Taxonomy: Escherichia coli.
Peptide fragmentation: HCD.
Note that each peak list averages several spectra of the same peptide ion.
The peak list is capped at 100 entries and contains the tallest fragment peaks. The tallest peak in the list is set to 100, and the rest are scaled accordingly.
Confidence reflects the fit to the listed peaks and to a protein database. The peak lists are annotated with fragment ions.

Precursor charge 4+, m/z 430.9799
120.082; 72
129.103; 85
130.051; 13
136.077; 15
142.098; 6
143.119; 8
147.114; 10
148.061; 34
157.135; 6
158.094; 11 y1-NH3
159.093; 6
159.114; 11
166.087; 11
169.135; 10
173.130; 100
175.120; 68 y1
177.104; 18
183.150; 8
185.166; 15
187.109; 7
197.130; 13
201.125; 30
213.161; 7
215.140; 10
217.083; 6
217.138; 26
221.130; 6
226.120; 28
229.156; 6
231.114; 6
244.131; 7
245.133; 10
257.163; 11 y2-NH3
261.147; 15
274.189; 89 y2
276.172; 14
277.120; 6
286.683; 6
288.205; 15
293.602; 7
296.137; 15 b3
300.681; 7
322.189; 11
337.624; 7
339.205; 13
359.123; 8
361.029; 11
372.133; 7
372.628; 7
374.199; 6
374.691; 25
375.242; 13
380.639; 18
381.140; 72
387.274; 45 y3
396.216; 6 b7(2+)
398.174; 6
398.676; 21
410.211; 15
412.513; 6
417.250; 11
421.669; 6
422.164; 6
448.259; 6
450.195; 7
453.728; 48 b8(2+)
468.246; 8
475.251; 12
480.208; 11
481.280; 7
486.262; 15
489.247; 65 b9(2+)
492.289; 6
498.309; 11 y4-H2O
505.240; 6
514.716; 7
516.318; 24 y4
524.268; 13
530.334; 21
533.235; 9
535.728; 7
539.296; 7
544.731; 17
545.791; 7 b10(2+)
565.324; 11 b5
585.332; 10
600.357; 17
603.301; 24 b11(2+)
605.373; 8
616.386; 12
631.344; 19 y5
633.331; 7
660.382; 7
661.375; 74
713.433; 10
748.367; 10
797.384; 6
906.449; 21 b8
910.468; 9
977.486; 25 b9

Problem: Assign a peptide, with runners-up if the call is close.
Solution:
  TGHLRPEDALDEIVR, 99%

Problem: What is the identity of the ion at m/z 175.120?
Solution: The ion y1 gives the peak at m/z 175.120; it corresponds to the last residue (R), charge 1+.

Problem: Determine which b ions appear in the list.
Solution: b3, b5, b7, b8, b9, b10 and b11.

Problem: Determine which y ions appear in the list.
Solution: y1, y2, y3, y4 and y5.